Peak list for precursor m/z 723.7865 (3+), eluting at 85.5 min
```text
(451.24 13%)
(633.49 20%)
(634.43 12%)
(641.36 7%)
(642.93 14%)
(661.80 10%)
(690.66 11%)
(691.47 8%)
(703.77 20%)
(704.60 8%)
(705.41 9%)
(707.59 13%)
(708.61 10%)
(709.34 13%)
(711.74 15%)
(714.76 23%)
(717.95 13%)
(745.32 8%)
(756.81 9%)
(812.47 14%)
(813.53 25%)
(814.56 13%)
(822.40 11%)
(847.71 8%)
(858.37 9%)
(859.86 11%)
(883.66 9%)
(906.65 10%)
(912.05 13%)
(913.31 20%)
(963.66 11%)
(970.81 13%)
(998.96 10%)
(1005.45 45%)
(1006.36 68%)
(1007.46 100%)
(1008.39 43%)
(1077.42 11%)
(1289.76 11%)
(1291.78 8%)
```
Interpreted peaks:
451.24,y1
883.66,y2
661.80,y6^2
847.71,b4
859.86,b9^2
Proposed peptides:
1) (tmtpro)-REQEVNILK(tmtpro)K(tmtpro)	probable, 90%
Elemental formula: C78[13C]21H172N20[15N]6O26
Precursor error: -4.0 ppm
Share of listed intensity explained: 7%
Cleavages seen: 3 of 9
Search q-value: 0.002
Source protein: Myosin-9 (MYH9, P35579)
Residues: 1165-1174
Taxon: Homo sapiens
Precursor neutral mass: 2168.338 Da

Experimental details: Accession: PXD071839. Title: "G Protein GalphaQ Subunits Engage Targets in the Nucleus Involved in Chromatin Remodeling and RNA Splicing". The sample was obtained from Homo sapiens. Experimental condition: strain: HEK293A; material: cells; extract: streptavidin pulldown of biotinylated proteins; multiplexed conditions: Galphaq(Q209L)-TurboID, Galphaq(wild type)-TurboID, TurboID-CaaX control. The protease used was trypsin. Fragment spectra were generated by CID and measured on Orbitrap Fusion. The fragment scans are low resolution (about ±0.5 m/z).